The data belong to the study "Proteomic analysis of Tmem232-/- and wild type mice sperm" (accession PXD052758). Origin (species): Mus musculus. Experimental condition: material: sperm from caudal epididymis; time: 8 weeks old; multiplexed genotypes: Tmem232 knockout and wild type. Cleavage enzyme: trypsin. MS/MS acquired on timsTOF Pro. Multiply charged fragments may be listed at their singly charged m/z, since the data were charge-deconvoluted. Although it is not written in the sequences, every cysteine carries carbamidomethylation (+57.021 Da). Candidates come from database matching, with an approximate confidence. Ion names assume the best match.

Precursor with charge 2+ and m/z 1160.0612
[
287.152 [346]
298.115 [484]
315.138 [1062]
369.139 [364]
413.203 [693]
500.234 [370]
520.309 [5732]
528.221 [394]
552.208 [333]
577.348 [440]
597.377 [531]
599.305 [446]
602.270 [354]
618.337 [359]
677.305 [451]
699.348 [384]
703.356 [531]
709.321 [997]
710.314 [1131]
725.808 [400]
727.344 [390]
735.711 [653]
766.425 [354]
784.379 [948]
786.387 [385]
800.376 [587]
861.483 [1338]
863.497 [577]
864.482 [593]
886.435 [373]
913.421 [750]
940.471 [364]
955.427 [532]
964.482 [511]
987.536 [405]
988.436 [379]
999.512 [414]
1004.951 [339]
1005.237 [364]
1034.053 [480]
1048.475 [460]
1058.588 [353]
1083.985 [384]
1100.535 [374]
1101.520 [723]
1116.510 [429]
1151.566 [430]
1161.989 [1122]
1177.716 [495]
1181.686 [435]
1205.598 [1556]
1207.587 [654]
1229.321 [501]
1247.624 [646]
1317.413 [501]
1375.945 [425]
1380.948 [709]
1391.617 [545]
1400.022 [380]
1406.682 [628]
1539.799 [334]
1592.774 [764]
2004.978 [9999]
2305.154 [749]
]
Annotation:
mz,ion
520.309,y4
861.483,y7 +PMI
1205.598,y10 +PSC
1406.682,y12 +SN
1592.774,y14 +SV
2004.978,y18
727.344,b6
298.115,b2-NH3
709.321,b6-H2O
710.314,b6-NH3
287.152,a2
699.348,a6
1151.566,prec-NH3++
413.203,internal PDSI
500.234,internal PDSIS
599.305,internal PDSISV
Peptide candidates:
* WQPDSISVSNPSCPMIPLYK | 0.90
PTMs: only the fixed ones | Monoisotopic mass: 2318.1075 Da | Mass error: +0.1 ppm | From protein: Carboxypeptidase M (Cpm, Q80V42) | Residues: 398-417 | Neutral mass: 2318.108 Da | Order taken from the database: W1-Q2, P3-I6, S7-V8, S9-N10, P11-C13, P14-I16, P17-K20